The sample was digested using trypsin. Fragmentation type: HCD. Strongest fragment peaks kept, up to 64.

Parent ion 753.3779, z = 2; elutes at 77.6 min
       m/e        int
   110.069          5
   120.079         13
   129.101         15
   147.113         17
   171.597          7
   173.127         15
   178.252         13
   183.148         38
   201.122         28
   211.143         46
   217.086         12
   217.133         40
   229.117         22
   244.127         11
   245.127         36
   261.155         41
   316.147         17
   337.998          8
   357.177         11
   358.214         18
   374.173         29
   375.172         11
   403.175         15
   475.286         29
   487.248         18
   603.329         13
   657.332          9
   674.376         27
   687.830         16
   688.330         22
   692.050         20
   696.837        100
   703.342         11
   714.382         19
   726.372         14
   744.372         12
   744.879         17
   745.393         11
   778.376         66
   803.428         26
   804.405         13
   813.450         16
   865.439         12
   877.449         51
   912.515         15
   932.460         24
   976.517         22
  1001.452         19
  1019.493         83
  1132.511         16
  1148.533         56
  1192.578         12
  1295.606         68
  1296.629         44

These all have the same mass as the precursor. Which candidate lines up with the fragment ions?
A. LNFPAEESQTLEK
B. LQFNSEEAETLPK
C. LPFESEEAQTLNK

It's C: LPFESEEAQTLNK. b and y ions with a match: 2 for A, 2 for B and 15 for C.

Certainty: 0.99
Peak identities: 120.08 immonium F, 129.10 y1-H2O, 147.11 y1, 183.15 a2, 211.14 b2, 217.13 internal PF-CO, 244.13 y2-NH3, 245.13 internal PF, 261.16 y2, 358.21 b3, 475.29 y4, 487.25 b4, 674.38 y6, 687.83 y12-H2O^2+, 688.33 y12-NH3^2+, 696.84 y12^2+, 703.34 b6, 744.37 prec-H2O^2+, 744.88 prec-NH3^2+, 803.43 y7, 932.46 y8, 1019.49 y9, 1132.51 b10, 1148.53 y10, 1295.61 y11